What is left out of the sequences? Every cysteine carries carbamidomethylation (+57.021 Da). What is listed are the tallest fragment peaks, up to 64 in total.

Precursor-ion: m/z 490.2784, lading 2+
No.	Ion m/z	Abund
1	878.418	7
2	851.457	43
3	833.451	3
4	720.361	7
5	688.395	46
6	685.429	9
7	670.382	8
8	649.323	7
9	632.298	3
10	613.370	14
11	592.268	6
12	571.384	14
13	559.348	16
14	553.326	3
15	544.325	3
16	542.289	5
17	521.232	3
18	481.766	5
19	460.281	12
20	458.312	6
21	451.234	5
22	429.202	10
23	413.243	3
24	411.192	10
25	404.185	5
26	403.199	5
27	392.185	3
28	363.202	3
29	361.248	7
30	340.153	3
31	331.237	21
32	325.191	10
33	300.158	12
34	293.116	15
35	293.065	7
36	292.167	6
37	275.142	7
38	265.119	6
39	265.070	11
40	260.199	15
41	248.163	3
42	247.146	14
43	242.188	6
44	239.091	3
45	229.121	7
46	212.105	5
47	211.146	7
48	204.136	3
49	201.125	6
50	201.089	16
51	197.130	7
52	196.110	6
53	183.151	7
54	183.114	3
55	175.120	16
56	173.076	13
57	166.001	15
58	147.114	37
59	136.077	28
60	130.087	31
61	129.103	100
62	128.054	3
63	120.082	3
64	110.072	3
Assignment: KYEVEALK 99%
Mods: none; Calculated mass: 978.5386 Da; Intensity explained: 68%; Bond coverage: 7 of 7
Ions assigned: [(147.11, "y1+"), (260.20, "y2+"), (331.24, "y3+"), (460.28, "y4+"), (559.35, "y5+"), (688.40, "y6+"), (851.46, "y7+"), (292.17, "b2+"), (649.32, "b5+"), (720.36, "b6+"), (833.45, "b7+"), (129.10, "y1-H2O+"), (130.09, "y1-NH3+"), (242.19, "y2-H2O+"), (670.38, "y6-H2O+"), (275.14, "b2-NH3+"), (403.20, "b3-H2O+"), (404.19, "b3-NH3+"), (632.30, "b5-NH3+"), (481.77, "precursor-NH3++"), (201.09, "EA internal"), (201.13, "EV-CO internal"), (229.12, "EV internal"), (265.12, "YE-CO internal"), (293.12, "YE internal"), (300.16, "VEA internal"), (392.19, "YEV internal"), (413.24, "VEAL internal"), (429.20, "EVEA internal"), (521.23, "YEVE internal"), (136.08, "imm. Y")]

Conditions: The sample was taken from Homo sapiens. Tandem mass spectra were obtained by HCD.